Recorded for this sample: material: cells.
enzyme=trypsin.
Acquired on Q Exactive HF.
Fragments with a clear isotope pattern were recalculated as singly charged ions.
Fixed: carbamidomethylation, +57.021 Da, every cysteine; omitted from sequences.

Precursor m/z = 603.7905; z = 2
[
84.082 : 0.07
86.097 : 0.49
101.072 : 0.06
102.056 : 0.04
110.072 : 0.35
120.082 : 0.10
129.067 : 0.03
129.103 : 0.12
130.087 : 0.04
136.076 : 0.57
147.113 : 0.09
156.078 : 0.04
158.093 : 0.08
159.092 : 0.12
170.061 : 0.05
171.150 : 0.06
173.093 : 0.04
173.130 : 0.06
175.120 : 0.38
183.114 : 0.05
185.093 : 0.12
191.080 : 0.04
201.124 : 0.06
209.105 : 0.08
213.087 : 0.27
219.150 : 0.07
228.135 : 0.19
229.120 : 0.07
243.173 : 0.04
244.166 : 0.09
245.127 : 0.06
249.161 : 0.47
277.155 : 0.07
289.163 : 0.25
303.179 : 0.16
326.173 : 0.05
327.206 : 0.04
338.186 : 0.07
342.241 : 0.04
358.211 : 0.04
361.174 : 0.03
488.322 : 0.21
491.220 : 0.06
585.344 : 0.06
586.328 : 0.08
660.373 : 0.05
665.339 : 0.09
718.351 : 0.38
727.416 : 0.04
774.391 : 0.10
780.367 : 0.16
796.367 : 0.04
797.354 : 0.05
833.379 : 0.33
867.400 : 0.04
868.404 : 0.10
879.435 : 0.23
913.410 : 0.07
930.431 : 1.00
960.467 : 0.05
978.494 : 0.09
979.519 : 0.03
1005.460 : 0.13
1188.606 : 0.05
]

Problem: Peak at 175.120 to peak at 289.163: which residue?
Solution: A gap of 114.043 fits asparagine (N), residue mass 114.043.

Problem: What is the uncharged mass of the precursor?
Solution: Computed: 1205.566 Da. Method: (m/z − 1.00728) × 2.

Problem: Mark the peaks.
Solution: [(175.120, "y1 +R"), (289.163, "y2 +N"), (491.220, "y4 +SD"), (718.351, "y6 +LN"), (833.379, "y7 +D"), (930.431, "y8 +P"), (277.155, "b2 +YL"), (158.093, "y1-NH3"), (913.410, "y8-NH3"), (249.161, "a2"), (185.093, "PD-CO internal"), (201.124, "DL-CO internal"), (213.087, "PD internal"), (228.135, "LN internal"), (229.120, "DL internal"), (326.173, "LPD internal"), (86.097, "imm(L/I)"), (136.076, "imm(Y)")]

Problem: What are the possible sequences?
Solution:
1) YLPDLNSDNR, 0.99

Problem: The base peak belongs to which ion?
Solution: m/z 930.431 corresponds to y8, i.e. the last 8 residues (PDLNSDNR), charge 1+.

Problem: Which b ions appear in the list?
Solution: b2.